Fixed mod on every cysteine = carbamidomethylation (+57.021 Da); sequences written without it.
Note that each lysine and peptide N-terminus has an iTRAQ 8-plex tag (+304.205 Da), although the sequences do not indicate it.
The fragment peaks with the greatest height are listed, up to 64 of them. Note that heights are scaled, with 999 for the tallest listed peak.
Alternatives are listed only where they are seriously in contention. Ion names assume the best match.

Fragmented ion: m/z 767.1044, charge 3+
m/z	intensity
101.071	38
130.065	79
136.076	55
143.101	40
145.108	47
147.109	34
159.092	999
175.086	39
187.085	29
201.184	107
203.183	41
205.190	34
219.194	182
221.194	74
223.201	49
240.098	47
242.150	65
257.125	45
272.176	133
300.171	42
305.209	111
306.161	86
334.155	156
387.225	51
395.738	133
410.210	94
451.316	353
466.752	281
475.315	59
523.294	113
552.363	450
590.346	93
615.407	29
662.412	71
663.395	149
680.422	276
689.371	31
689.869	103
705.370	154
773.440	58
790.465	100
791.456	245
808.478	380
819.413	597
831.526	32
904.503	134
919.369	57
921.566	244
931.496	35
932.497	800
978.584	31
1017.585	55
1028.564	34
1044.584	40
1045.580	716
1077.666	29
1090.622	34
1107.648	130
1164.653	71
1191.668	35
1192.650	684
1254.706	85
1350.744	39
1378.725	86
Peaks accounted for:
451.316  y(1)
552.363  y(2)
680.422  y(3)
808.478  y(4)
921.566  y(5)
1107.648  y(6)
1254.706  y(7)
475.315  b(2)
590.346  b(3)
705.370  b(4)
819.413  b(5)
932.497  b(6)
1045.580  b(7)
1192.650  b(8)
1378.725  b(9)
662.412  y(3)-H2O
663.395  y(3)-NH3
790.465  y(4)-H2O
791.456  y(4)-NH3
395.738  y(4)-H2O^2+
1090.622  y(6)-NH3
1028.564  b(7)-NH3
904.503  a(6)
1017.585  a(7)
1164.653  a(8)
242.150  int. IQ
257.125  int. QQ
272.176  int. WI-CO
300.171  int. WI
306.161  int. FW-CO
334.155  int. FW
101.071  Q immonium
159.092  W immonium
305.209  intact tag
Matches: {"GLDDNLLFWIQQTK": 0.99}
Mass error: +3.5 ppm
Protein match: Nuclear pore protein (PHATRDRAFT_47393, B7G383)
Position in protein: 662-675
Protein's organism: Phaeodactylum tricornutum
Neutral mass: 2298.291 Da
Order taken from the database: G1-L2

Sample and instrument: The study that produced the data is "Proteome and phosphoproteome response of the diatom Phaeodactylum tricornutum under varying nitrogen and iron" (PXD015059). Material from Phaeodactylum tricornutum was analysed. Sample details: material: cells. Peptides were produced with trypsin as the protease. Instrument for these spectra: LTQ Orbitrap Velos.